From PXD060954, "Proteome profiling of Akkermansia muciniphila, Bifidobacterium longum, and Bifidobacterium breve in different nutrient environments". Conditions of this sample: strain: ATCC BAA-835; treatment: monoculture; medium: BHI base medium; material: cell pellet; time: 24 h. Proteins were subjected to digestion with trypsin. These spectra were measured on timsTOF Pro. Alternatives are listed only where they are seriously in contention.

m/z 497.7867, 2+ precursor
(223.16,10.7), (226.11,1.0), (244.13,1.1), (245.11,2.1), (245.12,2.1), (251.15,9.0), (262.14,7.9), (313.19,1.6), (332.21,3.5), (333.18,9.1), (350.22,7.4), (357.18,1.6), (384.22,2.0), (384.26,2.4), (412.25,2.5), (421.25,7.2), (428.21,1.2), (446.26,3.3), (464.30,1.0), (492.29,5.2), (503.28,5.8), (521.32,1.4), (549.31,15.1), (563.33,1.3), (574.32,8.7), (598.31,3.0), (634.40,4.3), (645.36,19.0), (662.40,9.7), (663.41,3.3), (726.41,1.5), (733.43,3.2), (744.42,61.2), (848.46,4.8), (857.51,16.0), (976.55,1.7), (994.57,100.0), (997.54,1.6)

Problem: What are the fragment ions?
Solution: prec at 994.57, y8 at 744.42, y7 at 645.36, y9 at 857.51, b6 at 549.31, a2 at 223.16, b7 at 662.40, y3 at 333.18, b2 at 251.15, y6 at 574.32, y2 at 262.14, b3 at 350.22, b4 at 421.25, y5 at 503.28, b5 at 492.29, b9 at 848.46, a7 at 634.40, b3-H2O at 332.21, y4 at 446.26, b8 at 733.43, y2-NH3 at 245.11, int. AAGL at 313.19, int. GLAD at 357.18, y8-H2O at 726.41, a6 at 521.32, y2-H2O at 244.13, a5 at 464.30

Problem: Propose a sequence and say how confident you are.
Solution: HIVAAGLADK
Confidence: very high
Runners-up: none close

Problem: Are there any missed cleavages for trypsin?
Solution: No.